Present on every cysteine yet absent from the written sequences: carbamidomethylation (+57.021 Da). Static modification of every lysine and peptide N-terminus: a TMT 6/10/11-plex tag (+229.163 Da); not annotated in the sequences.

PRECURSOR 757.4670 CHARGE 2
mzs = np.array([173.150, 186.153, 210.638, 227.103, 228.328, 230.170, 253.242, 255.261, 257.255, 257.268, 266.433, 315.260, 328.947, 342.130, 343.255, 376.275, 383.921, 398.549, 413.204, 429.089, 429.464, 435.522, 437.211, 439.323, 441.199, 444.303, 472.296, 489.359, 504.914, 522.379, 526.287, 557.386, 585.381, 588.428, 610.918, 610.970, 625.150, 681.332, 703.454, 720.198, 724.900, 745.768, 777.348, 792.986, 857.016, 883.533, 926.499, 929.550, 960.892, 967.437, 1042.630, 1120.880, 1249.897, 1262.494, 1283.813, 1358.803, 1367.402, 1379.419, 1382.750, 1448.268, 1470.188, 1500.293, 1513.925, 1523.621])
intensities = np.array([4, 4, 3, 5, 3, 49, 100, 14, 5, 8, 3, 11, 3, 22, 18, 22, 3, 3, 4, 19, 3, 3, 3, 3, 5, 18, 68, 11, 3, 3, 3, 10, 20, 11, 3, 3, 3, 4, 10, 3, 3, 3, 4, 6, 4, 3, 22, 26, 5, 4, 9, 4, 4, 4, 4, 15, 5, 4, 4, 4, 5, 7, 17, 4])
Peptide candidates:
1. LELPEDVIK	99%
PTMs: only the fixed ones | Precursor error: +1.7 ppm | Backbone bonds with an ion: 7 of 8 | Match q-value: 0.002 | Protein match: Fatty acid-binding protein, liver-type (A0A3Q2GN34) | Protein positions: 22-30 | Organism: Cyprinodon variegatus | Precursor neutral mass: 1512.919 Da | Cleavage: one end was not made by the enzyme
Interpreted peaks:
230.170  intact tag
315.260  a1
342.130  int PED
343.255  b1
376.275  y1
441.199  int PEDV
444.303  a2
472.296  b2
489.359  y2
557.386  a3
585.381  b3
588.428  y3
703.454  y4
926.499  b6
929.550  y6
1042.630  y7
1513.925  precursor

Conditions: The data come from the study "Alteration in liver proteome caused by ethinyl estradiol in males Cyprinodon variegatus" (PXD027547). The sample was taken from Cyprinodon variegatus. Sample conditions: run type: fraction series; material: liver; sex: male; TMT mix: 5 ethinyl estradiol 100 ng/L pools and 5 solvent control (DMSO) pools; time: 7 days exposure. Proteolysis was carried out with trypsin. Instrument: LTQ Orbitrap Elite.